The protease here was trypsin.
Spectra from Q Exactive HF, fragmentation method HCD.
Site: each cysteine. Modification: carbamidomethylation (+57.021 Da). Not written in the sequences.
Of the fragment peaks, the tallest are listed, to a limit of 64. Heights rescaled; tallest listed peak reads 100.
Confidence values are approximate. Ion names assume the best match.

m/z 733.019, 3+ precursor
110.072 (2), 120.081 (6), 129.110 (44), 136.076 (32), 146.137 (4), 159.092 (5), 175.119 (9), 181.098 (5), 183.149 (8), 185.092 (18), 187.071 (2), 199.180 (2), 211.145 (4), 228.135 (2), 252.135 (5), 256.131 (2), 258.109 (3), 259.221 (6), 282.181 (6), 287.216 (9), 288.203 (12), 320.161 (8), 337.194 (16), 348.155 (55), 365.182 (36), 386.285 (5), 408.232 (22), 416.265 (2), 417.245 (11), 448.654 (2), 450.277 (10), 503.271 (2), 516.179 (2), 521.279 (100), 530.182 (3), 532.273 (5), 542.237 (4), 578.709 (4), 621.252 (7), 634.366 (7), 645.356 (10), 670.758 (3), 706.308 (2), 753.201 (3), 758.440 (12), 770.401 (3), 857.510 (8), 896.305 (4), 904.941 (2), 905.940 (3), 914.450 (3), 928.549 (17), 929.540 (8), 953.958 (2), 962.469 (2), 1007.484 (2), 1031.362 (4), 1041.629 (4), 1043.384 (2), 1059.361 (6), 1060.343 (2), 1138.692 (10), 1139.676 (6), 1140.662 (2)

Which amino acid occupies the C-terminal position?
Arginine (R)

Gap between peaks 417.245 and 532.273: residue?
A gap of 115.028 fits aspartate (D), residue mass 115.027.

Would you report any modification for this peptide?
Yes, the following: phosphorylation on S8.

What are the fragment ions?
136.076 immonium Y, 175.119 y1, 258.109 int AAD, 282.181 int PIA, 288.203 y2, 417.245 y3, 532.273 y4, 645.356 y5, 758.440 y6, 857.510 y7, 896.305 b9, 928.549 y8, 1041.629 y9, 1059.361 b10, 1138.692 y10

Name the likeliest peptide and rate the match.
AAADGDDS(ph)LYPIAVLIDELR, strong, 90%; AAADGDDSLY(ph)PIAVLIDELR, very weak, 5%
Localization is not certain.

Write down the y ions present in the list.
y1, y2, y3, y4, y5, y6, y7, y8, y9 and y10.

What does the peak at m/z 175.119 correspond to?
m/z 175.119 represents y1, namely the last residue (R), charge 1+.